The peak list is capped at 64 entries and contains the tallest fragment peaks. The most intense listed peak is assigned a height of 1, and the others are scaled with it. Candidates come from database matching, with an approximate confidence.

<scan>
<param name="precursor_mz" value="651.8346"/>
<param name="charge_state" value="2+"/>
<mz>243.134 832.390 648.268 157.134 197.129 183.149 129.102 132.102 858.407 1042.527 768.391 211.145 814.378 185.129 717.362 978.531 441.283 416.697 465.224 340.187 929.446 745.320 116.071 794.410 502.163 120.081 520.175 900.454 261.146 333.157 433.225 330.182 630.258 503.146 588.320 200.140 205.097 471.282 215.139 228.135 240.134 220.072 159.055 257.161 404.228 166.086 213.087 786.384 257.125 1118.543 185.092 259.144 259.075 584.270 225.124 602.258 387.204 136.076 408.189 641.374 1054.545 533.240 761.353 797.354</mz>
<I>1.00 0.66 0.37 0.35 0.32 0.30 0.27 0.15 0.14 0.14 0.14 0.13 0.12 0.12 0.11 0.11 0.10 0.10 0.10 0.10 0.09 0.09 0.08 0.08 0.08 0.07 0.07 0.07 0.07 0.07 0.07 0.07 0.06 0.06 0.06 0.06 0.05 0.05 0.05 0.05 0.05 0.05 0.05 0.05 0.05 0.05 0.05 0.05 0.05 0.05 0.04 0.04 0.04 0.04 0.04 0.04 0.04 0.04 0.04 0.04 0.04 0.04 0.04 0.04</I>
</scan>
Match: AIKQM(+15.99)EDPIEL
ID confidence: near certain, 99%
Mods: oxidation on M5; Formula: C56H95N13O20S; Matched intensity: 61%; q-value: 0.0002; From protein: J domain-containing protein (dnj-30, Q95Y44); Protein positions: 90-100; Species: Caenorhabditis elegans; Measured neutral mass: 1301.655 Da; Peptide ends: one end was not made by the enzyme; Order taken from the database: A1-I2, K3-Q4
Fragment matches: 132.102 = y1, 157.134 = a2, 183.149 = int(PI-CO), 185.092 = int(DP-CO), 185.129 = b2, 211.145 = int(PI), 213.087 = int(DP), 243.134 = y2-H2O, 257.161 = int(KQ), 261.146 = y2, 340.187 = int(PIE), 408.189 = b7-NH3++, 416.697 = b7++, 441.283 = b4, 465.224 = b8++, 471.282 = y4, 520.175 = int(QM(+15.99)ED), 533.240 = int(KQM(+15.99)E), 588.320 = b5, 717.362 = b6, 768.391 = b7-CH4SO, 814.378 = b7-H2O, 832.390 = b7, 929.446 = b8, 978.531 = b9-CH4SO, 1042.527 = b9, 1054.545 = y9-CH4SO, 1118.543 = y9

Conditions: The sample comes from Caenorhabditis elegans. Sample details: strain: syp-4::ha(ie29); gfp::cosa-1(meIs8); genotype: HA-tagged SYP-4, GFP-tagged COSA-1; material: meiotic nuclei from germline; time: young adult (48 hours after L1); medium: peptone-enriched nematode growth medium with E. coli OP50; treatment: bait: anti-HA antibody (SYP-4::HA); extract: anti-HA immunoprecipitation, in-gel digestion. Protease used: chymotrypsin.